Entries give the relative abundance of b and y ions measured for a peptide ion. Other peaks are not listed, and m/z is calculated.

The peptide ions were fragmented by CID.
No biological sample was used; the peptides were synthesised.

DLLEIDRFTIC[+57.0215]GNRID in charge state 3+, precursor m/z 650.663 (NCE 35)
202.1186 | 2 <y3^2+>
229.1183 | 12 <b2>
247.1288 | 2 <y2>
287.6508 | 2 <y5^2+>
342.2024 | 12 <b3>
367.6661 | 13 <y6^2+>
403.2299 | 2 <y3>
424.2082 | 6 <y7^2+>
428.2322 | 3 <b7^2+>
471.2449 | 15 <b4>
474.7320 | 3 <y8^2+>
501.7664 | 7 <b8^2+>
517.2729 | 8 <y4>
548.2662 | 6 <y9^2+>
552.2902 | 19 <b9^2+>
574.2944 | 100 <y5>
584.3290 | 51 <b5>
608.8323 | 19 <b10^2+>
626.3168 | 8 <y10^2+>
683.8303 | 33 <y11^2+>
688.8476 | 46 <b11^2+>
699.3560 | 2 <b6>
717.3583 | 8 <b12^2+>
734.3250 | 54 <y6>
740.3723 | 51 <y12^2+>
774.3798 | 13 <b13^2+>
804.8936 | 74 <y13^2+>
847.4091 | 12 <y7>
852.4303 | 58 <b14^2+>
855.4570 | 5 <b7>
861.4356 | 84 <y14^2+>
908.9724 | 66 <b15^2+>
948.4567 | 4 <y8>
1002.5255 | 5 <b8>
1103.5731 | 8 <b9>
1216.6572 | 7 <b10>

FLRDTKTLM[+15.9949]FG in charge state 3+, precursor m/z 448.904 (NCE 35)
223.1077 | 34 <y2>
261.1598 | 2 <b2>
266.6476 | 1 <b4^2+>
370.1431 | 6 <y3>
381.2189 | 6 <b6^2+>
407.2124 | 8 <y7^2+>
417.2609 | 2 <b3>
431.7427 | 2 <b7^2+>
488.2847 | 10 <b8^2+>
532.2878 | 11 <b4>
542.7764 | 5 <y9^2+>
561.8024 | 100 <b9^2+>
584.2748 | 3 <y5>
599.3184 | 2 <y10^2+>
633.3355 | 2 <b5>
635.3367 | 29 <b10^2+>
862.4781 | 1 <b7>

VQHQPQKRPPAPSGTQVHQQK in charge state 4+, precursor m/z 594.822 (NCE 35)
228.1343 | 10 <b2>
270.6481 | 4 <y4^2+>
275.1714 | 2 <y2>
320.1823 | 4 <y5^2+>
365.1932 | 7 <b3>
403.2299 | 5 <y3>
423.7327 | 2 <b7^2+>
434.7354 | 3 <y7^2+>
455.5897 | 2 <b12^3+>
458.9090 | 2 <y13^3+>
484.6004 | 3 <b13^3+>
493.2518 | 14 <b4>
501.7832 | 8 <b8^2+>
503.6075 | 3 <b14^3+>
537.2901 | 8 <b15^3+>
540.2889 | 24 <y4>
550.3096 | 2 <b9^2+>
553.6411 | 2 <y15^3+>
555.2885 | 6 <y10^2+>
579.9763 | 7 <b16^3+>
612.9991 | 4 <b17^3+>
628.6782 | 42 <y17^3+>
634.3546 | 3 <b11^2+>
639.3573 | 19 <y5>
658.6854 | 8 <b18^3+>
671.3643 | 4 <y18^3+>
687.8599 | 16 <y13^2+>
701.3716 | 9 <b19^3+>
717.0507 | 100 <y19^3+>
718.3631 | 14 <b6>
726.3969 | 3 <b13^2+>
744.0578 | 16 <b20^3+>
754.9077 | 10 <b14^2+>
759.7368 | 3 <y20^3+>
765.9104 | 2 <y14^2+>
767.4158 | 6 <y6>
805.4315 | 16 <b15^2+>
829.9579 | 2 <y15^2+>
869.4608 | 23 <b16^2+>
918.9950 | 9 <b17^2+>
942.5135 | 21 <y17^2+>
987.5245 | 1 <b18^2+>
1012.5170 | 1 <y9>

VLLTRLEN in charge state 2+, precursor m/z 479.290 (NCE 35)
213.1598 | 37 <b2>
262.1034 | 3 <y2>
326.2438 | 8 <b3>
373.2138 | 15 <y6^2+>
375.1874 | 3 <y3>
413.2633 | 8 <b7^2+>
427.2915 | 3 <b4>
429.7558 | 7 <y7^2+>
531.2885 | 8 <y4>
583.3926 | 5 <b5>
632.3362 | 30 <y5>
696.4767 | 9 <b6>
745.4203 | 100 <y6>
825.5193 | 26 <b7>
858.5043 | 3 <y7>

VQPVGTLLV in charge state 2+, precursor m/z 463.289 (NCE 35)
228.1343 | 8 <b2>
231.1703 | 8 <y2>
344.2544 | 58 <y3>
424.2554 | 33 <b4>
445.3021 | 44 <y4>
481.2769 | 8 <b5>
502.3235 | 25 <y5>
582.3246 | 100 <b6>
601.3920 | 25 <y6>
695.4086 | 40 <b7>
698.4447 | 15 <y7>
808.4927 | 27 <b8>
826.5033 | 2 <y8>

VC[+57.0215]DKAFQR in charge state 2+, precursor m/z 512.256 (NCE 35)
175.1190 | 7 <y1>
260.1064 | 16 <b2>
261.1452 | 5 <y4^2+>
303.1775 | 7 <y2>
325.1927 | 4 <y5^2+>
375.1333 | 19 <b3>
382.7061 | 6 <y6^2+>
450.2459 | 28 <y3>
462.7214 | 100 <y7^2+>
503.2282 | 86 <b4>
521.2831 | 45 <y4>
574.2654 | 8 <b5>
649.3780 | 33 <y5>
721.3338 | 4 <b6>
764.4050 | 78 <y6>
849.3923 | 7 <b7>
924.4356 | 3 <y7>

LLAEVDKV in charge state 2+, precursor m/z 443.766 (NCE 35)
227.1754 | 37 <b2>
246.1812 | 3 <y2>
298.2125 | 5 <b3>
330.6818 | 1 <y6^2+>
361.2082 | 5 <y3>
385.2263 | 11 <b7^2+>
387.2238 | 3 <y7^2+>
427.2551 | 9 <b4>
460.2766 | 8 <y4>
526.3235 | 2 <b5>
589.3192 | 9 <y5>
641.3505 | 5 <b6>
660.3563 | 100 <y6>
769.4454 | 13 <b7>
773.4404 | 7 <y7>

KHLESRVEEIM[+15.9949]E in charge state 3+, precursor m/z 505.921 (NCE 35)
148.0604 | 4 <y1>
295.0958 | 9 <y2>
408.1799 | 5 <y3>
425.7483 | 1 <b7^2+>
490.2696 | 6 <b8^2+>
554.7909 | 7 <b9^2+>
611.3329 | 50 <b10^2+>
684.8506 | 100 <b11^2+>
694.3297 | 12 <y11^2+>

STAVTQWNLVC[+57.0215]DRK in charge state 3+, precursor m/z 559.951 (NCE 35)
189.0870 | 5 <b2>
260.1241 | 2 <b3>
303.2139 | 3 <y2>
359.1925 | 3 <b4>
452.7371 | 1 <y7^2+>
460.2402 | 3 <b5>
545.7767 | 3 <y8^2+>
578.2715 | 2 <y4>
609.8060 | 5 <y9^2+>
660.3299 | 24 <y10^2+>
677.3399 | 1 <y5>
709.8641 | 35 <y11^2+>
745.3826 | 100 <y12^2+>
795.9065 | 1 <y13^2+>